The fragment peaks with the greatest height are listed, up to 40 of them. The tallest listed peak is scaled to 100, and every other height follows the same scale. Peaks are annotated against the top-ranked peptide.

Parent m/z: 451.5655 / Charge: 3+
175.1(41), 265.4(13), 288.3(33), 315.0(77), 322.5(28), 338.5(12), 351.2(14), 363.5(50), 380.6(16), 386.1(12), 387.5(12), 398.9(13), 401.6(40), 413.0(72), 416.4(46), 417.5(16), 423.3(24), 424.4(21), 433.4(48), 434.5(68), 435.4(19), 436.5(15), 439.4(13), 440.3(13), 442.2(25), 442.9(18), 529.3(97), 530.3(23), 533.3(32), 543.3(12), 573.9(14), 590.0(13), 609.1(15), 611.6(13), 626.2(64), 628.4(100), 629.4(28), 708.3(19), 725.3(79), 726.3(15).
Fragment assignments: y1 (175.1) | y2 (288.3) | b8++ (413.0) | y4 (529.3) | y4 13C (530.3) | b10++ (533.3) | y10++ (573.9) | b11++ (590.0) | b6 (626.2) | y5 (628.4) | y5 13C (629.4) | b7 (725.3) | b7 13C (726.3)
Peptide call: C[+45.9877]GFSNAVVQILR (prob. 0.99)
PTMs: methylthio (MMTS) blocking on C1
Chemical formula: C58H97N17O16S2
Precursor mass error: +0.4 ppm
Share of listed intensity explained: 48%
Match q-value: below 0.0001
Observed mass: 1351.675 Da

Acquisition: The sample is from Bemisia tabaci. Conditions of this sample: material: whole adult insects; medium: cotton seedlings. Enzyme used for proteolysis: trypsin. Instrument: LTQ Orbitrap Velos. Expect fragment mass errors of up to 0.5 m/z.